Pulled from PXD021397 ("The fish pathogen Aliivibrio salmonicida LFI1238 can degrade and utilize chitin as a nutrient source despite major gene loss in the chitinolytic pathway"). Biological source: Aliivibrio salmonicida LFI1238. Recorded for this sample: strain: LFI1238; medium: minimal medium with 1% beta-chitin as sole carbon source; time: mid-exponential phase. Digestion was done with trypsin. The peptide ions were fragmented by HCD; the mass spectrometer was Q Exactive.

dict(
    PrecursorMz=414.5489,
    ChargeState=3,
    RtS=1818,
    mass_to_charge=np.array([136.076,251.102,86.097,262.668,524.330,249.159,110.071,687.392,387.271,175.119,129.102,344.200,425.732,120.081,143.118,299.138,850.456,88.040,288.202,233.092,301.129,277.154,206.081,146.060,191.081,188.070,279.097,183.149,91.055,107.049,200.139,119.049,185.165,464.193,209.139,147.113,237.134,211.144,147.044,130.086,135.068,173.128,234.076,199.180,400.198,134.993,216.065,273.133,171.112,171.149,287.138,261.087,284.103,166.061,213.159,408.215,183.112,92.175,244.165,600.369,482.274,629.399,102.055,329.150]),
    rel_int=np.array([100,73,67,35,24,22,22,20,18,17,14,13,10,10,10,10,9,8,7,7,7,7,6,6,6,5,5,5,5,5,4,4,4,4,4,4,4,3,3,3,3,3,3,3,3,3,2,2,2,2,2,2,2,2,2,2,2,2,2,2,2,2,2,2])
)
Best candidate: DYIYYHVLR
Confidence: very strong
Molecular formula: C60H84N14O15
Monoisotopic mass: 1240.6241 Da
Backbone bonds with an ion: 7 of 8
Source protein: NAD kinase (nadK, B6EKA4)
Observed mass: 1240.625 Da
Residues whose order the peaks leave open: D1-Y2
Marked peaks: 86.10 is Imm-L/I, 88.04 is a1, 110.07 is Imm-H, 136.08 is Imm-Y, 175.12 is y1, 185.17 is int. VL-28, 209.14 is int. HV-28, 213.16 is int. VL, 237.13 is int. HV, 249.16 is int. YI-28, 251.10 is a2, 261.09 is b2-18, 262.67 is y4(2+), 273.13 is int. YH-28, 277.15 is int. YI, 279.10 is b2, 288.20 is y2, 301.13 is int. YH, 344.20 is y5(2+), 387.27 is y3, 400.20 is int. YHV, 425.73 is y6(2+), 464.19 is int. YYH, 482.27 is y7(2+), 524.33 is y4, 687.39 is y5, 850.46 is y6